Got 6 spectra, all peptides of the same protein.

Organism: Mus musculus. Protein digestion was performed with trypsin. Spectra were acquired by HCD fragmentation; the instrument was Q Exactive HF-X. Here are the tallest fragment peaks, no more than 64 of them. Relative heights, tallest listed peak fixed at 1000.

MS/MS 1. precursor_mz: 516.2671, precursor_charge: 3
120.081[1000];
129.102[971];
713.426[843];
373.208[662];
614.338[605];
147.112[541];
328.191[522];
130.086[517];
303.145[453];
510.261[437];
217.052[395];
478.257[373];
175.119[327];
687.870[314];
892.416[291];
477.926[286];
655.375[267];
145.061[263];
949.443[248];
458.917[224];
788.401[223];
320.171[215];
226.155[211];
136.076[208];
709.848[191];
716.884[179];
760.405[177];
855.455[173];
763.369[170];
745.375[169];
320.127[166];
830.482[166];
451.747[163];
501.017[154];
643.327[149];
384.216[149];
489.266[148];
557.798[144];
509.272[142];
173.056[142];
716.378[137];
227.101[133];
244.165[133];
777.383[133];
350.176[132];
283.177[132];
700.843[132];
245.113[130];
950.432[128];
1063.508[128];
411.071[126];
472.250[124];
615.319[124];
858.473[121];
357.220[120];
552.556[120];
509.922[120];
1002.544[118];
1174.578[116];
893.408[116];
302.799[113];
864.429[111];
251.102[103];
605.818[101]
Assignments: 147.112 (y(1)) | 373.208 (y(3)) | 655.375 (y(6)) | 328.191 (y(6)^2+) | 557.798 (y(10)^2+) | 614.338 (y(11)^2+) | 687.870 (y(12)^2+) | 458.917 (y(12)^3+) | 716.378 (y(13)^2+) | 477.926 (y(13)^3+) | 173.056 (b(2)) | 320.127 (b(3)) | 763.369 (b(7)) | 892.416 (b(8)) | 949.443 (b(9)) | 1174.578 (b(11)) | 700.843 (b(13)^2+) | 129.102 (y(1)-H2O) | 130.086 (y(1)-NH3) | 605.818 (y(11)-NH3^2+) | 145.061 (a(2)) | 510.261 (parent-H2O^3+) | 226.155 (int. PK) | 227.101 (int. PE) | 283.177 (int. GPK) | 120.081 (immonium F) | 478.257 (y(13)^3+ isotope) | 716.884 (y(13)^2+ isotope)
ID: DGFLRSSEGPKPEK (99%)

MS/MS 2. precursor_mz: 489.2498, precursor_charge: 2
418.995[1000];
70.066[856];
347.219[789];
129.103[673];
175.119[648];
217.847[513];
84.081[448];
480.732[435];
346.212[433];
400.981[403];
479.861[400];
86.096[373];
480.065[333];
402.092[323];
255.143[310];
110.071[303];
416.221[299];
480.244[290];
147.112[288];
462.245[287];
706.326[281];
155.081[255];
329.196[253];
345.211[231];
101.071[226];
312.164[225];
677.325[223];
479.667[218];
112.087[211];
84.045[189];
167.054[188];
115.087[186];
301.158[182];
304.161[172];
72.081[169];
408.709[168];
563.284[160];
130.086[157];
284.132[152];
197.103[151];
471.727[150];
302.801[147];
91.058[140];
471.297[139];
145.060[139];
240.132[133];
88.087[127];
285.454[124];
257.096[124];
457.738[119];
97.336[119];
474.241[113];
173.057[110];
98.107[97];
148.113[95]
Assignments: 175.119 (y(1)) | 329.196 (y(3)) | 416.221 (y(4)) | 563.284 (y(5)) | 677.325 (y(6)) | 145.060 (b(2)) | 301.158 (b(3)) | 706.326 (b(7)) | 255.143 (y(2)-NH3) | 312.164 (y(3)-NH3) | 408.709 (y(7)-NH3^2+) | 284.132 (b(3)-NH3) | 480.244 (parent-H2O^2+) | 480.732 (parent-NH3^2+) | 70.066 (immonium P) | 112.087 (immonium R-NH3)
ID: SGRNFSGPR (99%)

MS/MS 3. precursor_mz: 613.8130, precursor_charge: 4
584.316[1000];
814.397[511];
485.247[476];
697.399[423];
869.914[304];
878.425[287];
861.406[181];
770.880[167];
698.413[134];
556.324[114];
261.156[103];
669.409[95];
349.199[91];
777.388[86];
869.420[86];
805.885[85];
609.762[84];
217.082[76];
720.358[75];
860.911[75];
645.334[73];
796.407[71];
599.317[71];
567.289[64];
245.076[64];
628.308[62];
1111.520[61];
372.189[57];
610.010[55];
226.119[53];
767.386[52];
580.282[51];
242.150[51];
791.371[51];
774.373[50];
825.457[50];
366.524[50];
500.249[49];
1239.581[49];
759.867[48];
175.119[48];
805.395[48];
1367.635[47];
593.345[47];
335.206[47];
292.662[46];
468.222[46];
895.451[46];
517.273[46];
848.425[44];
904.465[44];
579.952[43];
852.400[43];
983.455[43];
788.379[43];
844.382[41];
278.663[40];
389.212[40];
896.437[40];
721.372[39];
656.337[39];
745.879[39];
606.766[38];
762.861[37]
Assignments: 261.156 (y(2)) | 389.212 (y(3)) | 517.273 (y(4)) | 645.334 (y(5)) | 774.373 (y(6)) | 861.406 (y(7)) | 720.358 (y(11)^2+) | 770.880 (y(12)^2+) | 814.397 (y(13)^2+) | 878.425 (y(14)^2+) | 485.247 (b(4)) | 584.316 (b(5)) | 292.662 (b(5)^2+) | 697.399 (b(6)) | 349.199 (b(6)^2+) | 825.457 (b(7)) | 904.465 (b(15)^2+) | 372.189 (y(3)-NH3) | 500.249 (y(4)-NH3) | 628.308 (y(5)-NH3) | 844.382 (y(7)-NH3) | 805.395 (y(13)-H2O^2+) | 805.885 (y(13)-NH3^2+) | 869.420 (y(14)-H2O^2+) | 869.914 (y(14)-NH3^2+) | 468.222 (b(4)-NH3) | 567.289 (b(5)-NH3) | 556.324 (a(5)) | 669.409 (a(6)) | 217.082 (int. SE) | 242.150 (int. LQ)
ID: QRAEVLQSTQRFFSEQQQNK (99%)

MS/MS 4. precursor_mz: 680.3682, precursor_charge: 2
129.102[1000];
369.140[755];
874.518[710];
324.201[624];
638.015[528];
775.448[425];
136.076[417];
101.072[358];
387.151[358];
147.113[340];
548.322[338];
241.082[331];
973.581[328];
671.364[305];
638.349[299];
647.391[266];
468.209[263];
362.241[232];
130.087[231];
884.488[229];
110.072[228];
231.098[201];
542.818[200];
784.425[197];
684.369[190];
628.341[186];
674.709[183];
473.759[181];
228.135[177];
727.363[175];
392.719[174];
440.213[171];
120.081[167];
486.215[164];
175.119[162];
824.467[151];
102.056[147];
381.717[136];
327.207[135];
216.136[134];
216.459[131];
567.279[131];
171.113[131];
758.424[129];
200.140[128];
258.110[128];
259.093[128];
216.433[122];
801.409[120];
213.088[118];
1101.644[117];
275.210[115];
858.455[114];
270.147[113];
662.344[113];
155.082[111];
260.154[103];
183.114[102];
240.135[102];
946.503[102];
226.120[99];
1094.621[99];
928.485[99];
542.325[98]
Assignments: 147.113 (y(1)) | 275.210 (y(2)) | 362.241 (y(3)) | 548.322 (y(4)) | 647.391 (y(5)) | 324.201 (y(5)^2+) | 775.448 (y(6)) | 874.518 (y(7)) | 973.581 (y(8)) | 1101.644 (y(9)) | 259.093 (b(2)) | 387.151 (b(3)) | 486.215 (b(4)) | 129.102 (y(1)-H2O) | 130.087 (y(1)-NH3) | 758.424 (y(6)-NH3) | 542.325 (y(9)-H2O^2+) | 542.818 (y(9)-NH3^2+) | 241.082 (b(2)-H2O) | 369.140 (b(3)-H2O) | 468.209 (b(4)-H2O) | 567.279 (b(5)-H2O) | 102.056 (a(1)) | 231.098 (a(2)) | 671.364 (parent-H2O^2+) | 200.140 (int. QV-CO) | 216.136 (int. SK) | 228.135 (int. QV) | 258.110 (int. EQ) | 101.072 (immonium Q)
ID: EEQVVQVWSKK (99%)

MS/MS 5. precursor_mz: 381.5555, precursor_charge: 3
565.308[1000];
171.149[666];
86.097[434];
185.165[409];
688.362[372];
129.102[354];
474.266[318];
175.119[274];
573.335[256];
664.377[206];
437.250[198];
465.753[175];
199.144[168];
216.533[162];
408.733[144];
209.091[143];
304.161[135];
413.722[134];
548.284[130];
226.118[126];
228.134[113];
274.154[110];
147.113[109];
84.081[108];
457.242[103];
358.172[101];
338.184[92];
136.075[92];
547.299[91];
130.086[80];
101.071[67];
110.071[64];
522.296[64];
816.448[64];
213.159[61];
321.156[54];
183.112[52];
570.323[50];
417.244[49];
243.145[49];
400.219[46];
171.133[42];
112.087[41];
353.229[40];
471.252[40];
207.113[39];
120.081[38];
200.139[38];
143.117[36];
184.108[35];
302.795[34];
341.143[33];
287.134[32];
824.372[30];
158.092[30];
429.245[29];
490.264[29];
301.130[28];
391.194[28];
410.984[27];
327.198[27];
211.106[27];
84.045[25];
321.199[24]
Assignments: 175.119 (y(1)) | 304.161 (y(2)) | 417.244 (y(3)) | 474.266 (y(4)) | 573.335 (y(5)) | 688.362 (y(6)) | 816.448 (y(7)) | 408.733 (y(7)^2+) | 465.753 (y(8)^2+) | 522.296 (y(9)^2+) | 213.159 (b(2)) | 327.198 (b(3)) | 570.323 (b(5)) | 158.092 (y(1)-NH3) | 287.134 (y(2)-NH3) | 400.219 (y(3)-NH3) | 457.242 (y(4)-NH3) | 185.165 (a(2)) | 358.172 (int. NKD) | 471.252 (int. INKD) | 84.045 (immonium E-H2O) | 84.081 (immonium K-NH3) | 86.097 (immonium L/I) | 112.087 (immonium R-NH3)
ID: VINKDVGIER (99%)

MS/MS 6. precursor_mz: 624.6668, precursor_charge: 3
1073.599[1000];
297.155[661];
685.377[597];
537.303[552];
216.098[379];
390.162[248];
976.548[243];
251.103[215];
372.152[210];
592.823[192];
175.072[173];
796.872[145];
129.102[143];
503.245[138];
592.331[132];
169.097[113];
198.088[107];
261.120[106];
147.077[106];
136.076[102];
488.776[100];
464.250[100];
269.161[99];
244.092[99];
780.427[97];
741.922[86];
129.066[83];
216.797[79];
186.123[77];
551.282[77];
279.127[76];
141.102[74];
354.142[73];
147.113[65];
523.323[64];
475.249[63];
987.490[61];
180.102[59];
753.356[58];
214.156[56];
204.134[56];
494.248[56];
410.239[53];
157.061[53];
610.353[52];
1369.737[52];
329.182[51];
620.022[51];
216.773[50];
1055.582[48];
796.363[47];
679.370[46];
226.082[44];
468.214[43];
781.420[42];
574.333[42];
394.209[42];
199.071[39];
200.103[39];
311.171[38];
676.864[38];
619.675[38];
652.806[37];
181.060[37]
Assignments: 147.113 (y(1)) | 204.134 (y(2)) | 464.250 (y(4)) | 551.282 (y(5)) | 780.427 (y(7)) | 976.548 (y(9)) | 488.776 (y(9)^2+) | 1073.599 (y(10)) | 537.303 (y(10)^2+) | 1369.737 (y(13)) | 685.377 (y(13)^2+) | 741.922 (y(14)^2+) | 175.072 (b(2)) | 390.162 (b(4)) | 503.245 (b(5)) | 129.102 (y(1)-H2O) | 186.123 (y(2)-H2O) | 1055.582 (y(10)-H2O) | 592.331 (y(11)-H2O^2+) | 592.823 (y(11)-NH3^2+) | 676.864 (y(13)-NH3^2+) | 157.061 (b(2)-H2O) | 244.092 (b(3)-H2O) | 372.152 (b(4)-H2O) | 147.077 (a(2)) | 475.249 (a(5)) | 141.102 (int. PA-CO) | 169.097 (int. PA) | 198.088 (int. SQ-H2O) | 200.103 (int. AQ) | 216.098 (int. SQ) | 297.155 (int. PAQ) | 311.171 (int. SQI-H2O) | 329.182 (int. SQI) | 394.209 (int. PAQP) | 410.239 (int. QIPA) | 523.323 (int. PPVTK) | 610.353 (int. PPVTKS) | 136.076 (immonium Y)
ID: SSSQIPAQPPVTKSPYGK (99%)

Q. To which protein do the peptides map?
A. Protein PRRC2C (Prrc2c, Q3TLH4).